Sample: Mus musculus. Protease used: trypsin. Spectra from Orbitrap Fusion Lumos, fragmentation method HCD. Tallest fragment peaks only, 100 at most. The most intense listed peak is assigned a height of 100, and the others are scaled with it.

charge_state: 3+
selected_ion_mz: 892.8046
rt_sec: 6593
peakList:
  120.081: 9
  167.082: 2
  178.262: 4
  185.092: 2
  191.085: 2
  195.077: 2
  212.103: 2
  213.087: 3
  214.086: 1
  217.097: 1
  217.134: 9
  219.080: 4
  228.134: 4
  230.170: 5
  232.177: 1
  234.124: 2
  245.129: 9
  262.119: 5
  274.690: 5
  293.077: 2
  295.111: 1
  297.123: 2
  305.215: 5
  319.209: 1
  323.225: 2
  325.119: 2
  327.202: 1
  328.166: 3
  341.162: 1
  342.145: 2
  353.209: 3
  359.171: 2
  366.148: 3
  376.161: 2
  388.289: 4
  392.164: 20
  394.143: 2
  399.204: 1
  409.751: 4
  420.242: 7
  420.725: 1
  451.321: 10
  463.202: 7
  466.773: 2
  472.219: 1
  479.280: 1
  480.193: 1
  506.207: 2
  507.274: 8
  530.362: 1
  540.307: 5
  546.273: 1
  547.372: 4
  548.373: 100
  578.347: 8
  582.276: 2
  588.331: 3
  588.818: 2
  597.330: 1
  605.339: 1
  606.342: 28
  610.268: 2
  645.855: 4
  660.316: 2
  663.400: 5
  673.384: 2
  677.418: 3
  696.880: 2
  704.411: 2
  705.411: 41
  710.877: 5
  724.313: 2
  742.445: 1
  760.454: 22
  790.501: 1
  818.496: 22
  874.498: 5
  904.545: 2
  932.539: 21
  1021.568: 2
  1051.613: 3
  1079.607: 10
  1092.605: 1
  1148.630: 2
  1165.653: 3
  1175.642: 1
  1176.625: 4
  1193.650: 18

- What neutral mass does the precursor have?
  The m/z less the proton mass (1.00728), all multiplied by 3, is 2675.392 Da.

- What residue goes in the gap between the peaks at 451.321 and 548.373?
  Observed 97.052, residue mass 97.053, matched to proline (P).

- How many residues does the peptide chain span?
  Residue count: 18.

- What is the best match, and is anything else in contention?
  #1 [TMTpro]-DSVVLNFNPFM[Oxidation]AFNPDPK[TMTpro] (99%)

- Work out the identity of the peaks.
  imm(F) (120.081); int(PD-CO) (185.092); int(M[Oxidation]A-CO) (191.085); int(NP) (212.103); int(PD) (213.087); int(PF-CO) (217.134); int(M[Oxidation]A) (219.080); int(LN) (228.134); int(NF-CO) (234.124); int(PF) (245.129); int(NF) (262.119); y2 2+ (274.690); int(FM[Oxidation]) (295.111); tag ion (305.215); int(VLN) (327.202); int(FNP) (359.171); int(FM[Oxidation]A) (366.148); int(NFN) (376.161); int(PFM[Oxidation]) (392.164); b1 (420.242); y1 (451.321); int(PFM[Oxidation]A) (463.202); a2 (479.280); int(M[Oxidation]AFN) (480.193); int(NPFM[Oxidation]) (506.207); b2 (507.274); y2-H2O (530.362); y2 (548.373); a3 (578.347); b3-H2O (588.331); b3 (606.342); int(PFM[Oxidation]AF) (610.268); y3 (663.400); a4 (677.418); b4 (705.411); int(PFM[Oxidation]AFN) (724.313); y4-H2O (742.445); y4 (760.454); a5 (790.501); b5 (818.496); y5 (874.498); a6 (904.545); b6 (932.539); y6 (1021.568); a7 (1051.613); b7 (1079.607); y7 (1092.605); a8 (1165.653); b8-H2O (1175.642); b8-NH3 (1176.625); b8 (1193.650)

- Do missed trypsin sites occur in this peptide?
  No site was missed.